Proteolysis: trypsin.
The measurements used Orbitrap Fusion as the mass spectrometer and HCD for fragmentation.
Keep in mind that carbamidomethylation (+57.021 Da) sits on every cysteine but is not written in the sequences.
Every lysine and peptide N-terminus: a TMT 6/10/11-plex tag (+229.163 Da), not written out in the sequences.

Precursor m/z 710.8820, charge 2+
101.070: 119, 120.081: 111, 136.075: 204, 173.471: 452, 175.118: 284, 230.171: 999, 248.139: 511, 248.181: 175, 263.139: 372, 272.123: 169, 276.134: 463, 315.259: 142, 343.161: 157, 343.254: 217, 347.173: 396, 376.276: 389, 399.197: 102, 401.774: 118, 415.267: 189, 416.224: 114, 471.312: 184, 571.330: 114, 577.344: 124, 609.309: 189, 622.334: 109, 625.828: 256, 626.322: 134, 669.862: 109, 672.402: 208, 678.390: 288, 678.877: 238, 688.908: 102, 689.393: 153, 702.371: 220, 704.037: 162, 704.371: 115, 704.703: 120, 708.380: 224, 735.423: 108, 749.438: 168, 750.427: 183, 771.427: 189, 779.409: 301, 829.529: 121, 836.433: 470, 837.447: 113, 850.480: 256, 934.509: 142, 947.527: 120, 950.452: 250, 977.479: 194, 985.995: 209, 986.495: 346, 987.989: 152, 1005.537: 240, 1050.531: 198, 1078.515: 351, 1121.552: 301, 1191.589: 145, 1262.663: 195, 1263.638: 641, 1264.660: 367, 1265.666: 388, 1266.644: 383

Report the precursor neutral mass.
In daltons, 1419.749, from (m/z − 1.00728) × 2.

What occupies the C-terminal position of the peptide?
R, that is, arginine.

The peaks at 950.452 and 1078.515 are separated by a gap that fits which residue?
The gap comes to 128.063. The residue that fits is glutamine (Q), residue mass 128.059.

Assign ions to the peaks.
imm(Q) (101.07) | imm(Y) (136.08) | y1 (175.12) | cleaved tag (230.17) | a1 (315.26) | b1 (343.25) | y4-NH3 (399.20) | y4 (416.22) | b2 (471.31) | p-NH3 2+ (702.37) | b4 (771.43) | b5 (934.51) | y8 (950.45) | b6 (1005.54) | y9 (1078.52)

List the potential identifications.
IQWNYAPSGR
Assignment confidence: 0.99

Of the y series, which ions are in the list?
y1, y4, y8 and y9.

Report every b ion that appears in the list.
b1, b2, b4, b5 and b6.

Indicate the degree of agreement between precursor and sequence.
The calculated m/z equals 710.8804; accordingly, the error equals +2.3 ppm.

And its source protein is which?
Ferroxidase-like protein (FOX1, Q8LL91), residues 102 to 111.